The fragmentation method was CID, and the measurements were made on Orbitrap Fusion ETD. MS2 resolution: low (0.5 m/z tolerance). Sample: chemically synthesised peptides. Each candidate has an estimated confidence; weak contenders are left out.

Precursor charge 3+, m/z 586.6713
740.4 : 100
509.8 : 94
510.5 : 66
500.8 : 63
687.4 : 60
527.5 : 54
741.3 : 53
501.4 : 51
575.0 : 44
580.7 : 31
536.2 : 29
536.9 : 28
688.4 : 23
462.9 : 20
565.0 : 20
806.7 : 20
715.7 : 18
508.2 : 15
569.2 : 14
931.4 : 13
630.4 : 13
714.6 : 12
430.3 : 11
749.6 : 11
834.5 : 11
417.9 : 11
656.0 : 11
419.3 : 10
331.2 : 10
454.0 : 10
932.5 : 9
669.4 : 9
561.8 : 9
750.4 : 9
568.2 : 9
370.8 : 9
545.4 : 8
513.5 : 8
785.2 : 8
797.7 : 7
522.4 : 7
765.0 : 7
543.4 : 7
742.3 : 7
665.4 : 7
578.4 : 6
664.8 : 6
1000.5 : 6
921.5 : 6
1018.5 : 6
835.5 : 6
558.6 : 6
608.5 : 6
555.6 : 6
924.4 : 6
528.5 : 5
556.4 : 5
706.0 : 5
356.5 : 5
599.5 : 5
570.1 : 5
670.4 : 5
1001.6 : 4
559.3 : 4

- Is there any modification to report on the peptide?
  Nope.

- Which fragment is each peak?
    331.2 y3
  370.8 b7(2+)
  417.9 y8(2+)
  419.3 b8(2+)
  430.3 y4
  454.0 b9-18(2+)
  462.9 b9(2+)
  509.8 y10(2+)
  527.5 b10-18(2+)
  536.2 b10(2+)
  543.4 y5
  545.4 y11(2+)
  565.0 b11(2+)
  580.7 precursor-18(3+)
  599.5 b12-18(2+)
  608.5 b12(2+)
  630.4 y6
  656.0 b13-18(2+)
  664.8 b13(2+)
  669.4 b6
  687.4 y7
  688.4 y7 13C
  714.6 b14(2+)
  740.4 b7
  741.3 b7 13C
  806.7 b16(2+)
  834.5 y8
  835.5 y8 13C
  921.5 y9
  924.4 b9
  1000.5 y10-18
  1018.5 y10

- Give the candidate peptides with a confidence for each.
  FAHLSLAPSFGSLVALK
Certainty: secure, 99%

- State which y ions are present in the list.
  y3, y4, y5, y6, y7, y8, y9, y10 and y11.

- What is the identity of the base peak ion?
  m/z 740.4 represents b7, namely the first 7 residues (FAHLSLA), charge 1+.